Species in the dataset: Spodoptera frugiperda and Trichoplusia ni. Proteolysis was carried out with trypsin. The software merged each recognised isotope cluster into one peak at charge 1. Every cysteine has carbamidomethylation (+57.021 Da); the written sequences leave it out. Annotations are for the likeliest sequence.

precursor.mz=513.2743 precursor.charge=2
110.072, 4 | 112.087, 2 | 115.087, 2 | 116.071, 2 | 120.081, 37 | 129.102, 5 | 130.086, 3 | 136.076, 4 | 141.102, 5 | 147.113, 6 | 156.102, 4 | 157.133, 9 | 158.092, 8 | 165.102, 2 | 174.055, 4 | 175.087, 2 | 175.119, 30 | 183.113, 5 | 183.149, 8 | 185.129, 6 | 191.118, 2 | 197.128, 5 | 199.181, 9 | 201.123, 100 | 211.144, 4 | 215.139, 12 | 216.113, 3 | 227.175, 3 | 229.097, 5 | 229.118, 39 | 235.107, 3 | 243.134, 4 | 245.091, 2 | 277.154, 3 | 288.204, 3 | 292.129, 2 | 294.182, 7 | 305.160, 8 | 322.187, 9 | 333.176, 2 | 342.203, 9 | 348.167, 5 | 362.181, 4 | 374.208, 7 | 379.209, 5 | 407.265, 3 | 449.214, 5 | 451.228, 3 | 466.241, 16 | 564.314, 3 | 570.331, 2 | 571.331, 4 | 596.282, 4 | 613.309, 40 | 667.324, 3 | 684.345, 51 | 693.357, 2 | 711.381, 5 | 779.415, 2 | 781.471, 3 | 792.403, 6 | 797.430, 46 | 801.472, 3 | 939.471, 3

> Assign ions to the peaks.
y1 +R = 175.119, y2 +F = 322.187, y3 +G = 379.209, y4 +S = 466.241, y5 +F = 613.309, y6 +A = 684.345, y7 +L = 797.430, b2 +DI = 229.118, b3 +L = 342.203, y1-NH3 = 158.092, y2-NH3 = 305.160, y3-NH3 = 362.181, y4-NH3 = 449.214, y5-NH3 = 596.282, y6-NH3 = 667.324, y7-H2O = 779.415, a2 = 201.123, int. LA-CO = 157.133, int. LA = 185.129, int. IL-CO = 199.181, int. IL = 227.175, int. FS = 235.107, int. FSG = 292.129, imm. R-NH3 = 112.087, imm. F = 120.081

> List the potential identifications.
DILAFSGFR, 0.99

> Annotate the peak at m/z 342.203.
m/z 342.203: b3, the first 3 residues (DIL), charge 1+.

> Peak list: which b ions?
b2 and b3.